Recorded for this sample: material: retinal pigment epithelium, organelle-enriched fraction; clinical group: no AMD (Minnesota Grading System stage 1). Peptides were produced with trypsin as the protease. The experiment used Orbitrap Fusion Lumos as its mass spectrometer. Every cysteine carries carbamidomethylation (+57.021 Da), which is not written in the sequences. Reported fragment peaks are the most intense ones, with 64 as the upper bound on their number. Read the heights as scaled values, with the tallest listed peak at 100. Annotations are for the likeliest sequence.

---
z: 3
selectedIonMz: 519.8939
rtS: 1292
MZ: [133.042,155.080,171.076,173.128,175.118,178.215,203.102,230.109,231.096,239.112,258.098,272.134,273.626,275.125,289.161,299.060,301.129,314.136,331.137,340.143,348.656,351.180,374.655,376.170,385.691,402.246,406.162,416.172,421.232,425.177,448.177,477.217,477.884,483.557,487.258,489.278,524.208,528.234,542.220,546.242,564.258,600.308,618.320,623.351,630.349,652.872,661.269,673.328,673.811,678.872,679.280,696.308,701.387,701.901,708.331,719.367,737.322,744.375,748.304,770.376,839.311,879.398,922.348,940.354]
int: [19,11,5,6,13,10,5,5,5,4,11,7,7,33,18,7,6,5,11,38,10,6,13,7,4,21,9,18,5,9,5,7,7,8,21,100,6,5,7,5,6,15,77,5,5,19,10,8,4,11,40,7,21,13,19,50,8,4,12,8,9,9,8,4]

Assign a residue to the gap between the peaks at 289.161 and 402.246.
Gap of 113.085 observed, consistent with residue mass 113.084 for leucine or isoleucine (L/I).

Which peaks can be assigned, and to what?
y1 +R at 175.118, y2 +N at 289.161, y3 +L at 402.246, y4 +S at 489.278, y5 +E at 618.320, y6 +T at 719.367, y7 +C at 879.398, b2 +HH at 275.125, b3 +T at 376.170, b4 +T at 477.217, b4++ at 239.112, b5 +S at 564.258, b6 +D at 679.280, b6++ at 340.143, b7 +C at 839.311, b8 +T at 940.354, y2-NH3 at 272.134, y5-H2O at 600.308, y6-H2O++ at 351.180, b4-H2O++ at 230.109, b5-H2O at 546.242, b5-H2O++ at 273.626, b6-H2O at 661.269, b6-H2O++ at 331.137, b8-H2O at 922.348, int TT at 203.102, int TE at 231.096, imm(C(cam)) at 133.042

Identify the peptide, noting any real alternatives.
{"HHTTSDCTESLNR": "99%"}

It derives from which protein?
Visual pigment-like receptor peropsin (RRH, O14718), residues 218 to 230.

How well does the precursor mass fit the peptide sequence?
Compared with the calculated m/z (519.8952), the error amounts to -2.5 ppm.